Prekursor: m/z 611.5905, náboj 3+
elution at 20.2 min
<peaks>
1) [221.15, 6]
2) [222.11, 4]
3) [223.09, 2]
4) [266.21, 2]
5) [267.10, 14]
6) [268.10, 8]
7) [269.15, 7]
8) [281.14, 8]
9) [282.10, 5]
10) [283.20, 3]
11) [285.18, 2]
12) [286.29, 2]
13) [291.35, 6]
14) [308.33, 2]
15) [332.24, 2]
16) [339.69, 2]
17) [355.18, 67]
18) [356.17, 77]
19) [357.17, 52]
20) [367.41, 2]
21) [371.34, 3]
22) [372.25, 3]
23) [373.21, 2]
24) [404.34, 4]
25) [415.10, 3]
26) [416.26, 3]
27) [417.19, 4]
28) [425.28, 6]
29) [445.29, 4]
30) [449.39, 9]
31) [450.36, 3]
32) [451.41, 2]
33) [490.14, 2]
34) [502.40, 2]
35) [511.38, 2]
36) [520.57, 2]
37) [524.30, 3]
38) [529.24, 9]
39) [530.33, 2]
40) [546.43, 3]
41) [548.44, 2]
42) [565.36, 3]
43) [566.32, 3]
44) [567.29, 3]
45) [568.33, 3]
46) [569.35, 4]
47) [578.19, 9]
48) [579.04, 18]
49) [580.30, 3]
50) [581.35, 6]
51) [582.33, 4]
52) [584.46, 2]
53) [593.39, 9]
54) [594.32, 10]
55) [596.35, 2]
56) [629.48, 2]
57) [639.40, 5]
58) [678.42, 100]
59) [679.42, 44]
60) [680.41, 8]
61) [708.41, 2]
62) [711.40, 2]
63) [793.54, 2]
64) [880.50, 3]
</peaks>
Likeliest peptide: (itraq4)-YHGHS(ph)M(ox)SDPGVSYR (favoured, 80%) or (itraq4)-YHGHSM(ox)S(ph)DPGVSYR (outside chance, 15%)
Measured neutral mass: 1831.750 Da
Peak assignments for the leading candidate: y3 = 425.28, y4 = 524.30, y5 = 581.35, y6 = 678.42, y7 = 793.54, y8 = 880.50, b2 = 445.29, b3 = 502.40, b4 = 639.40, b5-H3PO4 = 708.41, b8-H3PO4 2+ = 529.24, b8 2+ or b9-H3PO4 2+ = 578.19, p-H3PO4 3+ = 579.04, y6 isotope = 679.42

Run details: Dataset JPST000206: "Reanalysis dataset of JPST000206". Origin (species): Homo sapiens. Experimental condition: strain: HCT116; material: cells; extract: IMAC phosphopeptide enrichment; itraq mix: metastatic clone (116, 117) and non-metastatic parent clone (114, 115). Proteins were cut into peptides with trypsin. Measured on LTQ Orbitrap Velos. Fragment masses are of low resolution, good to about 0.5 m/z.